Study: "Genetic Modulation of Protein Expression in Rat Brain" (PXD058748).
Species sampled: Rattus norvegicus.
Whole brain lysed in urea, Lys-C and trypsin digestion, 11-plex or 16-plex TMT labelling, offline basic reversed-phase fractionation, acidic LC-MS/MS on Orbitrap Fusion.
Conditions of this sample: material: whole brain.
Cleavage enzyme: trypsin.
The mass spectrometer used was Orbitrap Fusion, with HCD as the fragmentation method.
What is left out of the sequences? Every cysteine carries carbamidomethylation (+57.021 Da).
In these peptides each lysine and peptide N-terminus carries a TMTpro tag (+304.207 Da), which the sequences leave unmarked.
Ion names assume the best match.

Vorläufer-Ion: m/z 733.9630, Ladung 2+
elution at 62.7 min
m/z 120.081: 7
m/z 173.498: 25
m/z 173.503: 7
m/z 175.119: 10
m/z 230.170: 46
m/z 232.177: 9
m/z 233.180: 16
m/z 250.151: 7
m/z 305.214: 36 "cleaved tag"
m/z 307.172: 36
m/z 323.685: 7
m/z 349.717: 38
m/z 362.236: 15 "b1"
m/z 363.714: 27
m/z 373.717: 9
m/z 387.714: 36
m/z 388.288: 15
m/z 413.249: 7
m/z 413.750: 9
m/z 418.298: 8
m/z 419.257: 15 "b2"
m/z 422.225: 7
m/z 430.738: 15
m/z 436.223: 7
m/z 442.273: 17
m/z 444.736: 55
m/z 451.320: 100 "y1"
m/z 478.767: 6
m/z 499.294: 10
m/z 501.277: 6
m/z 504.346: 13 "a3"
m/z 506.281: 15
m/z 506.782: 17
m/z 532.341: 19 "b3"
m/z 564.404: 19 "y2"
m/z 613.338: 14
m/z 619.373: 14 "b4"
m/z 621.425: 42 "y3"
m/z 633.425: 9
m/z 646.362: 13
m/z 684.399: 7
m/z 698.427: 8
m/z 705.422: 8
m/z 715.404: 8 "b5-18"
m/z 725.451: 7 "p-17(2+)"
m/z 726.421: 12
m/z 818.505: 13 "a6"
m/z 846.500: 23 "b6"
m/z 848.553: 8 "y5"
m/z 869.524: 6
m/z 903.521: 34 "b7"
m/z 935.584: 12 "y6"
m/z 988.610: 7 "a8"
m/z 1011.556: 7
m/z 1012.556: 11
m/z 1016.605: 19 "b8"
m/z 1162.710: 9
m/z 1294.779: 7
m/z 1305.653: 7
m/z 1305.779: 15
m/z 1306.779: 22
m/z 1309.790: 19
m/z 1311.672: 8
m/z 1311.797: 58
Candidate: GGLSNLGIK (high)
PTMs: only the fixed ones
Theoretical neutral mass: 1465.9114 Da
Error: +0.1 ppm
Share of listed intensity explained: 36%
Bond coverage: 7 of 8
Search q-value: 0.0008